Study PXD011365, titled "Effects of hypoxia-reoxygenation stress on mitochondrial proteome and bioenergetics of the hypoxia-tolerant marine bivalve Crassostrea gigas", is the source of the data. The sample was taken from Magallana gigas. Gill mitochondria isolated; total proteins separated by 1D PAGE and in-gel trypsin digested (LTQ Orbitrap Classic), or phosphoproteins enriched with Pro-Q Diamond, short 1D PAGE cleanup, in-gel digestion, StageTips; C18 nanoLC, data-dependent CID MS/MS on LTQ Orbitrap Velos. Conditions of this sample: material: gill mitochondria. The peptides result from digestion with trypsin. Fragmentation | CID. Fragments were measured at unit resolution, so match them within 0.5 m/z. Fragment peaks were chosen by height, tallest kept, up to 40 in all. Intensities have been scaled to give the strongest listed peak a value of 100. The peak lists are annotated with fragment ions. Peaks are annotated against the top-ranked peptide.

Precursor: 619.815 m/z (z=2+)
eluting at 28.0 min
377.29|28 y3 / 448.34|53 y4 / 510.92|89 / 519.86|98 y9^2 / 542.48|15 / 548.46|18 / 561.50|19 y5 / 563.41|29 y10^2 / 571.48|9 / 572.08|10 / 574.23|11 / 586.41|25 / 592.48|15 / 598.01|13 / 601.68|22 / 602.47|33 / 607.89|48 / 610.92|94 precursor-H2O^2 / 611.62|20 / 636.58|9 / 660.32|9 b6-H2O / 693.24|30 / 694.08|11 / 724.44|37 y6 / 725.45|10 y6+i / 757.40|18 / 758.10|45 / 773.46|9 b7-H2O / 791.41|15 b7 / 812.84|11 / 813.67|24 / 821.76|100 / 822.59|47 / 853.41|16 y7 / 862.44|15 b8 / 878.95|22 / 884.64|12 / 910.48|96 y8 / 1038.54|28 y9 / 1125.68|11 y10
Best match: LSQGEYIATEK
Probability: 99%
Modifications: none
Chemical formula: C54H87N13O20
Calculated monoisotopic mass: 1237.6190 Da
Share of listed intensity explained: 46%
Bond coverage: 8 of 10
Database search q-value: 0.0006
Order not fixed by the main ion series: T9-K11